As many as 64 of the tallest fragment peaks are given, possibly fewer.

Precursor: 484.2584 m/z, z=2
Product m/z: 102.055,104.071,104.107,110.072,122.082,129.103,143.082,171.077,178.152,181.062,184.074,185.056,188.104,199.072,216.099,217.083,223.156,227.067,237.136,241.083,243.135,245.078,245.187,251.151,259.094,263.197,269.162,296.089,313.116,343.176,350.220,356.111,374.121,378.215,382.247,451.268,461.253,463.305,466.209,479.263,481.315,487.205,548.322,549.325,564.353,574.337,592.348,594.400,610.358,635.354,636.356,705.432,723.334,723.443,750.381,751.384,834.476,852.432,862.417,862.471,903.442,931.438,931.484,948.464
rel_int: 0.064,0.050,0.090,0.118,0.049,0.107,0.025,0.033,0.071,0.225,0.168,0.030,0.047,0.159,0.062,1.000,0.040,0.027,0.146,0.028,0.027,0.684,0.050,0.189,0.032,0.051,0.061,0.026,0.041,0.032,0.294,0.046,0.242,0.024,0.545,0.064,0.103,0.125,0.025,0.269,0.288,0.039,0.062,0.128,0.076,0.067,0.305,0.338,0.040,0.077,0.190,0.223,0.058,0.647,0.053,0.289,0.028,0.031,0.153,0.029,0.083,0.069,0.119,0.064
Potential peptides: {"DEELVHLL": 0.80, "DEELVLHL": 0.20}
The fragments do not clearly separate these candidates.
Observed mass: 966.502 Da
Ion assignments (best match): 102.055: imm. E; 110.072: imm. H; 217.083: a2; 223.156: internal HL-CO; 227.067: b2-H2O; 237.136: internal VH; 241.083: internal EE-H2O; 243.135: internal EL; 245.078: b2; 245.187: y2; 251.151: internal HL; 259.094: internal EE; 350.220: internal LVH; 356.111: b3-H2O; 374.121: b3; 382.247: y3; 463.305: y4-H2O; 479.263: internal ELVH; 481.315: y4; 487.205: b4; 594.400: y5; 705.432: y6-H2O; 723.334: b6; 723.443: y6; 834.476: y7-H2O
Further peaks fit a co-eluting peptide: NTDSPLRY (2+), giving 216.099: b2; 451.268: y3; 548.322: y4; 635.354: y5; 750.381: y6

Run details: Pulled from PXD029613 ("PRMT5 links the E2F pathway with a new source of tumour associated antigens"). The sample was sourced from Homo sapiens. Sample conditions: strain: HCT116; material: colon cancer cells. The peptides went into the measurement without being digested by a protease. Mass spectrometer used: Orbitrap Fusion Lumos.